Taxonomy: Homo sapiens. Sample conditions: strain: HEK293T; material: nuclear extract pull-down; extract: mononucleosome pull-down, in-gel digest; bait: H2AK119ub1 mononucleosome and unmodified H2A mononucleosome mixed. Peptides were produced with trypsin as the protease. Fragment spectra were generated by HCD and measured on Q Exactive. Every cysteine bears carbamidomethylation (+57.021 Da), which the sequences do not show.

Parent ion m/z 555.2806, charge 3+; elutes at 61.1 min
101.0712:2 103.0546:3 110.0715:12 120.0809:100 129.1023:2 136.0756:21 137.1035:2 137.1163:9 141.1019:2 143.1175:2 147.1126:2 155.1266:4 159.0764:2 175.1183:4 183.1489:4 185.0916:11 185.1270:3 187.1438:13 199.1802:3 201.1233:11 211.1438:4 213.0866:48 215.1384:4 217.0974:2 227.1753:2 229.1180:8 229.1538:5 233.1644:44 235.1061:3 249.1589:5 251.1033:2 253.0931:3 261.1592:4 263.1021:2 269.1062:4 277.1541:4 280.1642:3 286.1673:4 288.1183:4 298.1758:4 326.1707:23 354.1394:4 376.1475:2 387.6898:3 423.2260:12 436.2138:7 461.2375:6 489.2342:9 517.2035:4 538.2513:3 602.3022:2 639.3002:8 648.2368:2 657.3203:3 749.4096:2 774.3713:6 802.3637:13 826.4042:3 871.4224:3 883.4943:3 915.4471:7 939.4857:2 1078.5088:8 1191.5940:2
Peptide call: FIPDIYIYTDHMK[Label:13C(6)15N(2)] (prob. 0.99)
Mods: a heavy SILAC label on K13 | Theoretical neutral mass: 1662.8207 Da | Precursor error: -0.4 ppm | Explained intensity: 78% | Backbone bonds with an ion: 11 of 12 | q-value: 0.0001 | Species: Homo sapiens | Precursor neutral mass: 1662.820 Da
Peak assignments: 155.1266 -> y1, 286.1673 -> y2, 423.2260 -> y3, 538.2513 -> y4, 639.3002 -> y5, 802.3637 -> y6, 915.4471 -> y7, 1078.5088 -> y8, 1191.5940 -> y9, 436.2138 -> y10+++, 261.1592 -> b2, 137.1163 -> y1-H2O, 233.1644 -> a2, 183.1489 -> internal-IP-CO, 185.0916 -> internal-PD-CO, 201.1233 -> internal-DI-CO, 211.1438 -> internal-IP, 213.0866 -> internal-PD, 229.1180 -> internal-DI, 249.1589 -> internal-IY-CO, 253.0931 -> internal-DH, 269.1062 -> internal-HM, 277.1541 -> internal-IY, 326.1707 -> internal-IPD, 354.1394 -> internal-TDH, 489.2342 -> internal-PDIY, 517.2035 -> internal-YTDH, 110.0715 -> imm H, 120.0809 -> imm F, 136.0756 -> imm Y